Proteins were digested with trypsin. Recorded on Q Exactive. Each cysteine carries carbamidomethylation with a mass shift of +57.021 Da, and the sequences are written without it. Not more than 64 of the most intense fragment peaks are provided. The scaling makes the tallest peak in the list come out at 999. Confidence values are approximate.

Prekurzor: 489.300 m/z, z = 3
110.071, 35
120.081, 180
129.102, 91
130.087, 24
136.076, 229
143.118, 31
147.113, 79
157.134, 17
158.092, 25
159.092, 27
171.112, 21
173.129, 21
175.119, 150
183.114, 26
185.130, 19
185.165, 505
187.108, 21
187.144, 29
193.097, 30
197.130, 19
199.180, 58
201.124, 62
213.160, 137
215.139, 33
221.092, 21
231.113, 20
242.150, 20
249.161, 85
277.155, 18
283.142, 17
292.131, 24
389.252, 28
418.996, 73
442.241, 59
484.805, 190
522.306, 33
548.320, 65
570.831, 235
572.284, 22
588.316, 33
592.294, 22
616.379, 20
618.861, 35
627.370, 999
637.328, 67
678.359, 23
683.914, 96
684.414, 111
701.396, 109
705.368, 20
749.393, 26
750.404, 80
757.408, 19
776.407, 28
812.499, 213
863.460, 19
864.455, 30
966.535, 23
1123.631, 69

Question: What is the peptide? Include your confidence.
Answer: VILGDRPVQVTLR
Conf.: 99%
Also possible: nothing close

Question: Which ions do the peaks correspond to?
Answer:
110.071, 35 ?
120.081, 180 ?
129.102, 91 ?
130.087, 24 ?
136.076, 229 ?
143.118, 31 int LG-CO
147.113, 79 ?
157.134, 17 ?
158.092, 25 y1-NH3
159.092, 27 ?
171.112, 21 int LG
173.129, 21 int VT-CO
175.119, 150 y1
183.114, 26 int VT-H2O
185.130, 19 ?
185.165, 505 a2
187.108, 21 ?
187.144, 29 int TL-CO
193.097, 30 ?
197.130, 19 int PV
199.180, 58 ?
201.124, 62 int VT
213.160, 137 b2
215.139, 33 int TL
221.092, 21 ?
231.113, 20 ?
242.150, 20 ?
249.161, 85 ?
277.155, 18 ?
283.142, 17 ?
292.131, 24 ?
389.252, 28 y3
418.996, 73 ?
442.241, 59 int LGDR
484.805, 190 y8 2+
522.306, 33 ?
548.320, 65 ?
570.831, 235 y10 2+
572.284, 22 ?
588.316, 33 ?
592.294, 22 ?
616.379, 20 y5
618.861, 35 y11-NH3 2+
627.370, 999 y11 2+
637.328, 67 ?
678.359, 23 ?
683.914, 96 y12 2+
684.414, 111 y12 2+ iso1
701.396, 109 ?
705.368, 20 ?
749.393, 26 ?
750.404, 80 ?
757.408, 19 ?
776.407, 28 ?
812.499, 213 y7
863.460, 19 ?
864.455, 30 ?
966.535, 23 ?
1123.631, 69 y10-NH3

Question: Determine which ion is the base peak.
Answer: Peak m/z 627.370 -> y11 2+: the last 11 residues (LGDRPVQVTLR), charge 2+.

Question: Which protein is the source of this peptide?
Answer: TraB family protein (A0A3Q7J2R2), residues 321 to 333.